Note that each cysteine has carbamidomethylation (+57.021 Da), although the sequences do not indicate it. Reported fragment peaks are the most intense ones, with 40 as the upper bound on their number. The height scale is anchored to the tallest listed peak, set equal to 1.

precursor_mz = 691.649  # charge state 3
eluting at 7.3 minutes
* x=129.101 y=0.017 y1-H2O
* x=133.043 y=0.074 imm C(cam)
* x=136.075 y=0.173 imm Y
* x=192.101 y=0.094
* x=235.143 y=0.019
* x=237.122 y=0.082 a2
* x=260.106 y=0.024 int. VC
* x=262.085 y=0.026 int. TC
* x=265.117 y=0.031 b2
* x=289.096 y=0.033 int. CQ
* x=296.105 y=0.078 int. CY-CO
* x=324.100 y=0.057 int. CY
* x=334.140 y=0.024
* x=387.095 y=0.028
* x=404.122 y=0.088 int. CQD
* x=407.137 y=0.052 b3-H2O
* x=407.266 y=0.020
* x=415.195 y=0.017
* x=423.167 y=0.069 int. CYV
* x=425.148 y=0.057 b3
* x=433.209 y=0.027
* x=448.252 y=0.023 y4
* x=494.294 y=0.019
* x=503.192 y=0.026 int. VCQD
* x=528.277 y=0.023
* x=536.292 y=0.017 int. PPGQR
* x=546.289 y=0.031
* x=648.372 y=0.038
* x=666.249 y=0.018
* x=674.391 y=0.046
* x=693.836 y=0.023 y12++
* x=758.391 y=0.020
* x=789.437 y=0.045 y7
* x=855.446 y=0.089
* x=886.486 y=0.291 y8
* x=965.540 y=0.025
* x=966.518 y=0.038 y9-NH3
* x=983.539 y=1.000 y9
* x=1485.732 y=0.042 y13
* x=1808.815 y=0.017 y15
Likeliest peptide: YTCYVCQDPPGQRPGFK
Estimated confidence: secure, 99%
Alternative assignments: n/a
Molecular formula: C91H133N25O27S2; Backbone bonds with an ion: 8 of 16; Neutral mass: 2071.925 Da; Order not shown by the fragments: Y1-T2, C6-D8, G11-R13, P14-K17

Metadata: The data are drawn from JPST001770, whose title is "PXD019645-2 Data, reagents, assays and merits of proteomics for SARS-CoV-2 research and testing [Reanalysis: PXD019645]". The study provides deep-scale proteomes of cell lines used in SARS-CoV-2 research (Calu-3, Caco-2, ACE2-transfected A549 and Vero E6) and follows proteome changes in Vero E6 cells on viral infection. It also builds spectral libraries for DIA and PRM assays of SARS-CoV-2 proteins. enzyme=trypsin. Measured on Orbitrap Fusion Lumos.